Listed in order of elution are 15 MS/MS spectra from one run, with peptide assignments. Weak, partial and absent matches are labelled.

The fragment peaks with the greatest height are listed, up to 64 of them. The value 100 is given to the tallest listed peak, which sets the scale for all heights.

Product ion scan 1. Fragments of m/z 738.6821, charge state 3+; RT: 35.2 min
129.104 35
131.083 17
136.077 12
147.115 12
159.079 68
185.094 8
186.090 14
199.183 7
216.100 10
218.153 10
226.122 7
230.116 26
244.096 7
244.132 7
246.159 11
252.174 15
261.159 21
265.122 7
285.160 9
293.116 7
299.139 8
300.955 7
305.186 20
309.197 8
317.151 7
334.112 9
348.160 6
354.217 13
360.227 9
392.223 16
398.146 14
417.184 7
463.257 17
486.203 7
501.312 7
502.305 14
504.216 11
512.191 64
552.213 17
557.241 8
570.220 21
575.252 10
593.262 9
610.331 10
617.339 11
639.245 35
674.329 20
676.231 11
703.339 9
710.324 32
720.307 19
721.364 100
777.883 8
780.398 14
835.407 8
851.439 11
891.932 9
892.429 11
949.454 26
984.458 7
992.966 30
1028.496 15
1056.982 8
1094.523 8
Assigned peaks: {"129.104": "y1-H2O", "131.083": "y2++", "136.077": "imm(Y)", "147.115": "y1", "159.079": "b2", "216.100": "GAS internal", "230.116": "b3", "244.132": "y2-NH3", "261.159": "y2", "285.160": "AVN internal", "299.139": "b4-H2O", "317.151": "b4", "360.227": "y3", "502.305": "y5", "617.339": "y6", "780.398": "y7", "835.407": "y15++", "851.439": "y8", "892.429": "y16++", "949.454": "y17++", "984.458": "y18-NH3++", "992.966": "y18++", "1094.523": "y10"}
Ranked matches:
* TGASNNN(deam)GQFKNEAYDAAVNK, fairly high, 95%
PTMs: deamidation on N7; Molecular formula: C92H140N28O36; Precursor mass error: +11.7 ppm; Intensity explained: 37%; Backbone bonds with an ion: 13 of 20; Precursor neutral mass: 2213.024 Da

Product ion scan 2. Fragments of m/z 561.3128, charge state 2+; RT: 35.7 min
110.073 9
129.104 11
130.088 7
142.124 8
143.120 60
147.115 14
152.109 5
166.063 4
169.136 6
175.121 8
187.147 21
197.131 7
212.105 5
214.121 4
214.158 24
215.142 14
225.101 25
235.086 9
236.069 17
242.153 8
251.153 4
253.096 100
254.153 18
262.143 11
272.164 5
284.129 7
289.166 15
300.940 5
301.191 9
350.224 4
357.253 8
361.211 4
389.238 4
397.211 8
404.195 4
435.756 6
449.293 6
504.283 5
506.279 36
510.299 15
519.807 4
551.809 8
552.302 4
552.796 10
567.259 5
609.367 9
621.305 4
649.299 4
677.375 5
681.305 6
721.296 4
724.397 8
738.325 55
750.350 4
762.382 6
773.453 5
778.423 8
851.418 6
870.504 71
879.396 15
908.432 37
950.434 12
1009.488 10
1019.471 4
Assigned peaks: no ion series assigned
Ranked matches: no peptide assigned
Precursor neutral mass: 1120.611 Da

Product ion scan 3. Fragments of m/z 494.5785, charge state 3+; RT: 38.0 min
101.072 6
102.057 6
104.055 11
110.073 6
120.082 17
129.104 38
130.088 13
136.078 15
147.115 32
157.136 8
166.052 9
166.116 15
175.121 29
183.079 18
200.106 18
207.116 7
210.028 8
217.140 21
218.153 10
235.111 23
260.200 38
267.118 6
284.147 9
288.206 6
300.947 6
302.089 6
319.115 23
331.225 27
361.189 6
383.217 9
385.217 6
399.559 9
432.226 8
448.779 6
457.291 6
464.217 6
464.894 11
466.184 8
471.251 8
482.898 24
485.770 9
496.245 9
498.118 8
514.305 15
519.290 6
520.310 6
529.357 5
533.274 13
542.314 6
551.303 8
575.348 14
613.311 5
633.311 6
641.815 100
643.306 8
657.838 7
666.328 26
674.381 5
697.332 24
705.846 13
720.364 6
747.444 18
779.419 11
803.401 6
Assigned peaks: {"102.057": "imm(E)", "104.055": "imm(M)", "120.082": "imm(F)", "175.121": "y1", "361.189": "y3", "432.226": "y4", "533.274": "y5", "720.364": "b6"}
Ranked matches:
* SEEKVFPMTAEGR isolated at M+1, medium, 75%
Precursor neutral mass: 1480.714 Da (M+1 peak)

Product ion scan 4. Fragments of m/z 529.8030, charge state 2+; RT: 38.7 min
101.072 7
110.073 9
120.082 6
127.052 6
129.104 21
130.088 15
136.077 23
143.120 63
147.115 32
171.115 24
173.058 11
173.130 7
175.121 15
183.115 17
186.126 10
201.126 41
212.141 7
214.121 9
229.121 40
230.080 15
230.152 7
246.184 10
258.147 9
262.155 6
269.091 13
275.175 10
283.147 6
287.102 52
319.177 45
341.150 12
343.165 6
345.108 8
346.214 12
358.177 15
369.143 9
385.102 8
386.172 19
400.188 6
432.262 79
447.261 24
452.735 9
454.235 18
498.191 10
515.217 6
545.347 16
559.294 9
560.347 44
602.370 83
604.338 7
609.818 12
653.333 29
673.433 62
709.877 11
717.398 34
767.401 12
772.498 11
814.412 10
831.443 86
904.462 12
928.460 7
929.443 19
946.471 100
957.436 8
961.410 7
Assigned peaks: {"101.072": "imm(Q)", "129.104": "y1-H2O", "130.088": "y1-NH3", "147.115": "y1", "173.058": "b2", "258.147": "y2-NH3", "269.091": "b3-H2O", "275.175": "y2", "287.102": "b3", "346.214": "y3", "358.177": "a4", "369.143": "b4-NH3", "386.172": "b4", "447.261": "y4", "560.347": "y5", "673.433": "y6", "767.401": "b8-NH3", "772.498": "y7"}
Ranked matches:
* N(deam)GNVILTAQK, high, 98%
PTMs: deamidation on N1; Molecular formula: C45H79N13O16; Precursor mass error: +13.8 ppm; Intensity explained: 28%; Backbone bonds with an ion: 8 of 9; Precursor neutral mass: 1057.591 Da

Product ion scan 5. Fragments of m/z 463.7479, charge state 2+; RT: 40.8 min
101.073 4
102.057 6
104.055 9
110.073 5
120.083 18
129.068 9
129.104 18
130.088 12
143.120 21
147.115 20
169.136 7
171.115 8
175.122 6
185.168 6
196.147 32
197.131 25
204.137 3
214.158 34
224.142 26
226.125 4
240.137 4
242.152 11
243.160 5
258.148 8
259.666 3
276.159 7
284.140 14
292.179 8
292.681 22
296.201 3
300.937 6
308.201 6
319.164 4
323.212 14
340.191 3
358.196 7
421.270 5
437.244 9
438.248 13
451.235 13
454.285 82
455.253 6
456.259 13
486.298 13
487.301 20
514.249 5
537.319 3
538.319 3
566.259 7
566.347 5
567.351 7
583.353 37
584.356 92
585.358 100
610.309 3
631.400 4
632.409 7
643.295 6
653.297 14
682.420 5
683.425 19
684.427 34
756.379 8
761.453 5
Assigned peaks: {"101.073": "imm(Q)", "102.057": "imm(E)", "104.055": "imm(M)", "110.073": "imm(H)", "129.068": "y1-H2O", "143.120": "a2", "171.115": "b2", "284.140": "y2", "514.249": "y4", "643.295": "y5", "756.379": "y6"}
Ranked matches:
* AVLEMVHQ, low, 60%
Precursor neutral mass: 925.481 Da

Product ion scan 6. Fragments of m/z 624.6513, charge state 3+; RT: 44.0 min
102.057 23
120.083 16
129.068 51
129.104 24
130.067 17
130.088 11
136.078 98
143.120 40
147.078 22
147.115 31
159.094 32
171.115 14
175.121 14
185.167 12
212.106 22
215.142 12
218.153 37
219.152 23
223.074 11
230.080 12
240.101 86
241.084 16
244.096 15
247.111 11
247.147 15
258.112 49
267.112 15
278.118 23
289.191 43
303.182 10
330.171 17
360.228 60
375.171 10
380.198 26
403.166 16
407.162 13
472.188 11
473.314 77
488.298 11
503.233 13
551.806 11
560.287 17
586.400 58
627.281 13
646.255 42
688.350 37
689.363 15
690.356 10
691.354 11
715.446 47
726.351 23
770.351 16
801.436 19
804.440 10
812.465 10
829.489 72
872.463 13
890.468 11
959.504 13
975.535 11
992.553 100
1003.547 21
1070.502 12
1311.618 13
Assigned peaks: {"102.057": "a1", "159.094": "imm(W)", "175.121": "y1", "303.182": "y3", "560.287": "y5", "627.281": "b5", "688.350": "y6", "726.351": "b6", "801.436": "y7", "872.463": "y8", "959.504": "y9", "1070.502": "b9"}
Ranked matches:
* ERDPEVWSAIQQEGAR isolated at M+1, fairly high, 90%
PTMs: none; Molecular formula: C79H123N25O28; Intensity explained: 14%; Backbone bonds with an ion: 9 of 15; Precursor neutral mass: 1870.932 Da (M+1 peak)

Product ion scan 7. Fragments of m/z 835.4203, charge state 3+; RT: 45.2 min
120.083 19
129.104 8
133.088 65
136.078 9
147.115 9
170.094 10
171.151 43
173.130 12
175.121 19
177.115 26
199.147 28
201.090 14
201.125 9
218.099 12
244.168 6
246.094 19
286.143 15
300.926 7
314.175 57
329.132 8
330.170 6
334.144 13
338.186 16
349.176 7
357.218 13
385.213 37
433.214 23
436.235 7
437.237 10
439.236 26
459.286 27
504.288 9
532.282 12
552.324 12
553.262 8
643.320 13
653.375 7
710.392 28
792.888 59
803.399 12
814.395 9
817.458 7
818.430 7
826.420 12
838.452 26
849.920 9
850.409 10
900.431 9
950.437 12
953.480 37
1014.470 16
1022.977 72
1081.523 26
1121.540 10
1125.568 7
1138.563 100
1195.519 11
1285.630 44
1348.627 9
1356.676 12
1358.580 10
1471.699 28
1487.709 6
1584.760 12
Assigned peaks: {"120.083": "imm(F)", "129.104": "y1-H2O", "147.115": "y1", "349.176": "y3", "553.262": "y5", "792.888": "y14++", "900.431": "y16++", "1487.709": "y13", "1584.760": "y14"}
Ranked matches:
* TIARNM(ox)TNPPQHMAEQLGFSDK isolated at M+2, very low, 35%
Precursor neutral mass: 2503.239 Da (M+2 peak)

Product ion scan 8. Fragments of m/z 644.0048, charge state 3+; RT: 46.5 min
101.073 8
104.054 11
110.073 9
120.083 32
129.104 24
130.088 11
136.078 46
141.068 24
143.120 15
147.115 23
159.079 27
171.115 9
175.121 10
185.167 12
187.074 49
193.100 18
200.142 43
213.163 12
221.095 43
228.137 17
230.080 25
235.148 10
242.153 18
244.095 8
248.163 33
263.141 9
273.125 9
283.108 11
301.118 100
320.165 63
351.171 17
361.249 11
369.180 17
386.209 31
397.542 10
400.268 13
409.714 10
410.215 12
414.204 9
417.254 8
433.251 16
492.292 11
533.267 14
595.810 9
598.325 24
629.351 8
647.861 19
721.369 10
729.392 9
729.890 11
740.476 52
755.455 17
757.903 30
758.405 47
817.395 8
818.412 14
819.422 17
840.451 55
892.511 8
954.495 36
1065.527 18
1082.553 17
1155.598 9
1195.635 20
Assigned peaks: {"101.073": "imm(Q)", "104.054": "imm(M)", "110.073": "imm(H)", "129.104": "y1-H2O", "130.088": "y1-NH3", "136.078": "imm(Y)", "143.120": "IG-CO internal", "147.115": "y1", "159.079": "a2", "171.115": "IG internal", "185.167": "VL-CO internal", "187.074": "b2", "193.100": "GY-CO internal", "200.142": "NI-CO internal", "213.163": "VL internal", "221.095": "GY internal", "228.137": "NI internal", "230.080": "DN internal", "235.148": "YV-CO internal", "242.153": "LQ internal", "248.163": "y2", "263.141": "YV internal", "273.125": "a3", "283.108": "b3-H2O", "301.118": "b3", "320.165": "GYV internal", "361.249": "y3", "386.209": "a4", "414.204": "b4", "433.251": "IGYV internal", "492.292": "y4", "533.267": "y9-NH3++", "598.325": "y10++", "629.351": "y5", "647.861": "y11++", "729.392": "y12++", "729.890": "y12++ 13C", "757.903": "y13++", "758.405": "y13++ 13C", "840.451": "y7", "954.495": "y8", "1065.527": "y9-NH3", "1082.553": "y9", "1195.635": "y10"}
Ranked matches:
* ADNIGYVLQNPNHMITK isolated at M+2, high, 99%
PTMs: none; Molecular formula: C84H134N24O26S; Intensity explained: 77%; Backbone bonds with an ion: 14 of 16; Precursor neutral mass: 1928.993 Da (M+2 peak)

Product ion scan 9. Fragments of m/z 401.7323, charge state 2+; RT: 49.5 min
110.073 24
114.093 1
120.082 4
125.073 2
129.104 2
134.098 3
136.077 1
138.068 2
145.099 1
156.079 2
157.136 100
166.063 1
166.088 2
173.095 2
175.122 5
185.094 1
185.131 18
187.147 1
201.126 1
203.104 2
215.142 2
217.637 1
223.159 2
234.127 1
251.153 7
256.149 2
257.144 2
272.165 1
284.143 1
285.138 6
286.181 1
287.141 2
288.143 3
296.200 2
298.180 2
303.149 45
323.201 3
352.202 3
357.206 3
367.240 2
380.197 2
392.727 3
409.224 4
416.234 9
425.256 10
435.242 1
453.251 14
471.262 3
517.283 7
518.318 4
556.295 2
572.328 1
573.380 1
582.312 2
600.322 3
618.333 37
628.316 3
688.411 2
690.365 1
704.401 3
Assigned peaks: {"110.073": "imm(H)", "120.082": "imm(F)", "157.136": "a2", "166.088": "y1", "185.094": "TT-H2O internal", "185.131": "b2", "187.147": "IT-CO internal", "203.104": "TT internal", "215.142": "IT internal", "223.159": "LH-CO internal", "251.153": "LH internal", "285.138": "y2-H2O", "286.181": "b3", "303.149": "y2", "352.202": "TLH internal", "357.206": "y6-H2O++", "392.727": "p-H2O++", "416.234": "y3", "453.251": "TTLH internal", "517.283": "y4", "600.322": "y5-H2O", "618.333": "y5"}
Ranked matches:
* AITTLHF, fairly high, 95%
PTMs: none; Molecular formula: C38H59N9O10; Precursor mass error: +14.4 ppm; Intensity explained: 78%; Backbone bonds with an ion: 5 of 6; Precursor neutral mass: 801.450 Da; Cleavage: one end was not made by the enzyme

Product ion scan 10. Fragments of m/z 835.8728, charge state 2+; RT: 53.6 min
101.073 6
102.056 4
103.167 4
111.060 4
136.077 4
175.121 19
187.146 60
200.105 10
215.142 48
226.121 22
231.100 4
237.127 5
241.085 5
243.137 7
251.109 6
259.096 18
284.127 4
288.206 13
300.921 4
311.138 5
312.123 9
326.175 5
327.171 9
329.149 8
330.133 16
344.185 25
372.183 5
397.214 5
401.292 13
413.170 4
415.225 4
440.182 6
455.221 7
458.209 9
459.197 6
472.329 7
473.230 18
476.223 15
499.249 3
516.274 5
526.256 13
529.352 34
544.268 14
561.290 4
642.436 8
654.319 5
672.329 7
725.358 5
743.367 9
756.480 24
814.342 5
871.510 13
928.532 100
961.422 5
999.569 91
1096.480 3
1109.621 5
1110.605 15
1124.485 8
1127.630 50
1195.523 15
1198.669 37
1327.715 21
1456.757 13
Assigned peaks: {"101.073": "imm(Q)", "102.056": "a1", "136.077": "imm(Y)", "251.109": "y2", "458.209": "y4-H2O", "459.197": "y4-NH3", "476.223": "y4", "814.342": "b7", "961.422": "b8", "1124.485": "b9", "1195.523": "b10"}
Ranked matches:
* EVDHGFEFYAPQTM, medium, 80%
Precursor neutral mass: 1669.731 Da

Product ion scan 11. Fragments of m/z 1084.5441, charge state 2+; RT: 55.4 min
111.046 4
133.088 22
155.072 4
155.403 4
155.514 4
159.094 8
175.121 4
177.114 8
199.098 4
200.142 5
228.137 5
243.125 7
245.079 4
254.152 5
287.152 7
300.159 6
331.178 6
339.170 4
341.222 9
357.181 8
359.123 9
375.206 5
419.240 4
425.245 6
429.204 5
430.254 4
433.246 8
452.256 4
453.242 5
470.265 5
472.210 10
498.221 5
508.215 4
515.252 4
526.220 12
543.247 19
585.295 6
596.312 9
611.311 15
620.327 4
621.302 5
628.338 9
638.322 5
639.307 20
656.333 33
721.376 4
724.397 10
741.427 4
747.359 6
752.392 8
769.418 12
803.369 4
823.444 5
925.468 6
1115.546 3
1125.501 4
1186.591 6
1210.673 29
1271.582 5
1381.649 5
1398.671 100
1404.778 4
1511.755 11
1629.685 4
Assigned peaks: {"200.142": "NL-CO internal", "228.137": "NL internal", "245.079": "DE internal", "300.159": "b3", "339.170": "ENL-H2O internal", "341.222": "NLI internal", "357.181": "ENL internal", "359.123": "DEN internal", "429.204": "b4", "433.246": "y4", "470.265": "ENLI internal", "472.210": "DENL internal", "515.252": "a5", "526.220": "b5-NH3", "543.247": "b5", "596.312": "y5", "628.338": "a6", "638.322": "b6-H2O", "639.307": "b6-NH3", "656.333": "b6", "741.427": "a7", "752.392": "b7-NH3", "769.418": "b7", "823.444": "y7", "925.468": "y16-H2O++", "1115.546": "y9", "1186.591": "y10", "1381.649": "y12-NH3", "1398.671": "y12", "1511.755": "y13"}
Ranked matches:
* LADENLIPDAYENLYGQTK isolated at M+1, high, 99%
PTMs: none; Molecular formula: C96H147N23O34; Intensity explained: 61%; Backbone bonds with an ion: 10 of 18; Precursor neutral mass: 2167.074 Da (M+1 peak)

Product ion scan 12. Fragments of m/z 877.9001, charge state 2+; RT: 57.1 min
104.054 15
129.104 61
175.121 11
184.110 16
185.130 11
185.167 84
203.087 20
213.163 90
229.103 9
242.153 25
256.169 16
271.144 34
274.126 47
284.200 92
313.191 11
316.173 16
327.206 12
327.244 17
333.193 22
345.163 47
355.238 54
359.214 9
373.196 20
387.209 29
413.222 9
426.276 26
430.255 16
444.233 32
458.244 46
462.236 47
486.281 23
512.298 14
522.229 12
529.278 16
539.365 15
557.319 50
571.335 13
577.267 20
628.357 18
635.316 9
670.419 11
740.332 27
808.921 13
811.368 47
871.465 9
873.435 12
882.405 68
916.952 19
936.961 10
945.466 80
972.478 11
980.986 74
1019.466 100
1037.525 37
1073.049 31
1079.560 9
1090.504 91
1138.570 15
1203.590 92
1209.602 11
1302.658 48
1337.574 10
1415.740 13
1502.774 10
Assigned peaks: {"104.054": "imm(M)", "129.104": "a1", "271.144": "b2", "522.229": "y4", "635.316": "y5", "1090.504": "y9-H2O", "1337.574": "y11"}
Ranked matches:
* (cam)-VNFNDMNEVIDEMK, low, 40%
Precursor neutral mass: 1753.786 Da

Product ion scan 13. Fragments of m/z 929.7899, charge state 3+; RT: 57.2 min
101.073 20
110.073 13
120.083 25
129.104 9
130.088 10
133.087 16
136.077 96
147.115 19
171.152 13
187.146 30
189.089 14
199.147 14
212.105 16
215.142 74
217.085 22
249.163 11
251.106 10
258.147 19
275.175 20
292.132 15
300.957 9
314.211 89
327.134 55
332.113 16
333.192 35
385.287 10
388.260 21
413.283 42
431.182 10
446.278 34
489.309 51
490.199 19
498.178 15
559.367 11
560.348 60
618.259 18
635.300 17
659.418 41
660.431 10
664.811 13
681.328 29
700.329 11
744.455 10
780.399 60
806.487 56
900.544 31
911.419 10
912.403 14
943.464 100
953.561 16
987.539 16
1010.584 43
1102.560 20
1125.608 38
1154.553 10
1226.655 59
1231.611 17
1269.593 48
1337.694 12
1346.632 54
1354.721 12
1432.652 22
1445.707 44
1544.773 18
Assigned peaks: {"101.073": "imm(Q)", "110.073": "imm(H)", "120.083": "imm(F)", "129.104": "y1-H2O", "130.088": "y1-NH3", "136.077": "imm(Y)", "147.115": "y1", "187.146": "TL-CO internal", "189.089": "a2", "212.105": "PN internal", "215.142": "TL internal", "217.085": "b2", "258.147": "y2-NH3", "275.175": "y2", "292.132": "YQ internal", "327.134": "PND internal", "332.113": "b3", "388.260": "y3", "431.182": "b4", "489.309": "y4", "490.199": "YPND internal", "560.348": "y5", "618.259": "PNDYQ internal", "635.300": "b11++", "659.418": "y6", "681.328": "b6", "780.399": "b7", "806.487": "y7", "943.464": "b8", "953.561": "y8", "1010.584": "y9", "1125.608": "y10", "1154.553": "b10", "1226.655": "y11", "1269.593": "b11", "1337.694": "y12-NH3", "1354.721": "y12", "1432.652": "b12"}
Ranked matches:
* SEDVLHVYPNDYQTDGFFVATLQK isolated at M+1, fairly high, 90%
* SEDVLHVYPNDYQ(deam)TDGFFVATLQK, very low, 5%
Deamidation and a 13C precursor both add about 1 Da.
PTMs: none; Molecular formula: C127H184N30O41; Intensity explained: 68%; Backbone bonds with an ion: 20 of 23; Precursor neutral mass: 2786.348 Da (M+1 peak)

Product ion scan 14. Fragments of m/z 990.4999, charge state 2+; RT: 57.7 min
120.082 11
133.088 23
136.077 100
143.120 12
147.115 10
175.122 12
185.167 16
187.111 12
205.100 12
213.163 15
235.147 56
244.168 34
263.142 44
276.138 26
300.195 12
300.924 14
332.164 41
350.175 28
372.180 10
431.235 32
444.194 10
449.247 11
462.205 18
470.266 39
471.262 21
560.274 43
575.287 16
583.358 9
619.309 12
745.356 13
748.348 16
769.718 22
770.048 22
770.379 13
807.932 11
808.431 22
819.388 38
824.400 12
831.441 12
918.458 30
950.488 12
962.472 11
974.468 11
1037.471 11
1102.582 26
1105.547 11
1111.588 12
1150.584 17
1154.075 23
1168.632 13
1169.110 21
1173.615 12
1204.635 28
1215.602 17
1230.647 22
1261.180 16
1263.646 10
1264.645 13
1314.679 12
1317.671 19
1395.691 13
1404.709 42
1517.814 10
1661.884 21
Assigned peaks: {"120.082": "imm(F)", "175.122": "y1", "205.100": "b2", "276.138": "b3", "444.194": "b5-H2O", "462.205": "b5", "575.287": "b6", "619.309": "y5", "748.348": "y6", "819.388": "y7", "918.458": "y8", "1102.582": "y10", "1173.615": "y11", "1230.647": "y12", "1317.671": "y13", "1404.709": "y14"}
Ranked matches:
* GFAADISSGALAVAEMNAQR isolated at M+1, high, 99%
PTMs: none; Molecular formula: C83H135N25O29S; Intensity explained: 25%; Backbone bonds with an ion: 13 of 19; Precursor neutral mass: 1978.985 Da (M+1 peak)

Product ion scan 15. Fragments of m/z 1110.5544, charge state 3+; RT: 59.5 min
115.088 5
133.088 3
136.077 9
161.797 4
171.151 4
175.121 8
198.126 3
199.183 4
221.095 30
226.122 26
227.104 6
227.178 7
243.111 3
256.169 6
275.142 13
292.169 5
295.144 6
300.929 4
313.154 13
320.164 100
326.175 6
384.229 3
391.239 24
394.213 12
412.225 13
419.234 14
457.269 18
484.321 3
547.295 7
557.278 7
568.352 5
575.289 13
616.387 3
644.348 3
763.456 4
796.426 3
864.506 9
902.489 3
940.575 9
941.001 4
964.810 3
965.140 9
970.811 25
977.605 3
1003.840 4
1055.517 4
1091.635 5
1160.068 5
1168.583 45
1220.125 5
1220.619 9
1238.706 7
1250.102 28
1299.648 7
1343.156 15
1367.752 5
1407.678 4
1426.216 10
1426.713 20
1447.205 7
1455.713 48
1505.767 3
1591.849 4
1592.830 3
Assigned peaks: {"136.077": "imm(Y)", "175.121": "y1", "198.126": "PQ-CO internal", "199.183": "LL-CO internal", "221.095": "b2", "226.122": "PQ internal", "227.104": "PE internal", "227.178": "LL internal", "256.169": "GVV internal", "292.169": "a3", "295.144": "PQS-H2O internal", "313.154": "PQS internal", "320.164": "b3", "391.239": "a4", "412.225": "VPQS internal", "419.234": "b4", "575.289": "PQSVY internal", "616.387": "y5", "644.348": "b6", "763.456": "y6", "796.426": "y13++", "864.506": "y7", "1003.840": "y27+++", "1055.517": "y19++", "1091.635": "y9", "1160.068": "y21-NH3++", "1168.583": "y21++", "1238.706": "y10", "1250.102": "y22++", "1299.648": "y23++", "1343.156": "y24++", "1367.752": "y11", "1447.205": "y26-NH3++", "1455.713": "y26++", "1591.849": "y13"}
Ranked matches:
* YGVVPQSVYPESAASSDSHEFNITFNTLLR isolated at M+1, high, 99%
PTMs: none; Molecular formula: C149H222N38O49; Intensity explained: 70%; Backbone bonds with an ion: 16 of 29; Precursor neutral mass: 3328.641 Da (M+1 peak)

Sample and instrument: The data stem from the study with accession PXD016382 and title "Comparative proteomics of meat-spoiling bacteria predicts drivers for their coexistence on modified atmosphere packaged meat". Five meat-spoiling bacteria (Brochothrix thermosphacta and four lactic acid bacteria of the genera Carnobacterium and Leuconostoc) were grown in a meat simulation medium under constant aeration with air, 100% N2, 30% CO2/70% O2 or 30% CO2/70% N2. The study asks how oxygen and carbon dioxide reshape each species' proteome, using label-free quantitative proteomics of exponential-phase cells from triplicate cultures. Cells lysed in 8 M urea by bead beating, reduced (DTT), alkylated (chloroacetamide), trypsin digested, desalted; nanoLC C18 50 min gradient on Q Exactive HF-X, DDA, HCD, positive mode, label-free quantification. Sample details: material: bacterial cells; medium: meat simulation medium; time: exponential growth phase. Digest: trypsin. Recorded with HCD fragmentation (instrument: Q Exactive HF-X).